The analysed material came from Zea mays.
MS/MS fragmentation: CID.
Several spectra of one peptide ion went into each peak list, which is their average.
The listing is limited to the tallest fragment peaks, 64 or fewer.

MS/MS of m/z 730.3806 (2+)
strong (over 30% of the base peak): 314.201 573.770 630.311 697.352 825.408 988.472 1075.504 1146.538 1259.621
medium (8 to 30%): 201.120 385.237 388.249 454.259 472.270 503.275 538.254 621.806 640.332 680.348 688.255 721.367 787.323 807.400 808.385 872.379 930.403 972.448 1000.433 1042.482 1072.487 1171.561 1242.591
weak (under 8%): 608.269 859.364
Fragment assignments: y4 at 388.249, y5 at 503.275, y6 at 640.332, y7 at 697.352, y8 at 825.408, y9 at 988.472, y10 at 1075.504, y10(2+) at 538.254, y11 at 1146.538, y11(2+) at 573.770, y12 at 1259.621, y12(2+) at 630.311, b2 at 201.120, b3 at 314.201, b4 at 385.237, b5 at 472.270, b10 at 1072.487, b11 at 1171.561, b12 at 1242.591, b12(2+) at 621.806, y8-H2O at 807.400, y8-NH3 at 808.385, b5-H2O at 454.259, parent-H2O(2+) at 721.367
Candidate sequences:
1) TVLASYQGHDVAAK - 99%
Cleavages seen: 11 of 13
Residues whose order the peaks leave open: T1-V2, A13-K14